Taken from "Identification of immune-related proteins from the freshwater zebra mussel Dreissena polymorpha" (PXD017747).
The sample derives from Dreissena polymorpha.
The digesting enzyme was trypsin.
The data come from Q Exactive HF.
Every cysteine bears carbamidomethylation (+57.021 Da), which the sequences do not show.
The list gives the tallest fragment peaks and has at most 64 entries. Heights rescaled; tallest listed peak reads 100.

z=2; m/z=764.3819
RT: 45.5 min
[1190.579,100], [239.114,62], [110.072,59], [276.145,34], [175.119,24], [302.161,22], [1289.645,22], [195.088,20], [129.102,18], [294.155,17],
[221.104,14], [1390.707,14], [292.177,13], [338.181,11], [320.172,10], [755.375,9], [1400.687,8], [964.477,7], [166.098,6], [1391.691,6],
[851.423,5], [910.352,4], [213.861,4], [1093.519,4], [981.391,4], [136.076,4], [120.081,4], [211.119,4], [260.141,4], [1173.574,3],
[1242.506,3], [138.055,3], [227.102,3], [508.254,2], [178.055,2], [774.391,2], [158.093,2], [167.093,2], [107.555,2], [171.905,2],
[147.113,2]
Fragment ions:
- y1 +R, 175.119
- y4 +AFD, 508.254
- y8, 964.477
- y9 +E, 1093.519
- y10 +P, 1190.579
- y11 +V, 1289.645
- y12 +T, 1390.707
- b2 +HT, 239.114
- b3 +V, 338.181
- y1-NH3, 158.093
- b2-H2O, 221.104
- b3-H2O, 320.172
- a2, 211.119
- parent-H2O 2+, 755.375
- int. PE, 227.102
- H immonium, 110.072
- F immonium, 120.081
Peptide: HTVPEITQNAFDR 99%
Monoisotopic mass: 1526.7478 Da
Precursor mass error: +1.0 ppm
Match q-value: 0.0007
Measured neutral mass: 1526.749 Da
Residues whose order the peaks leave open: I6-N9, A10-D12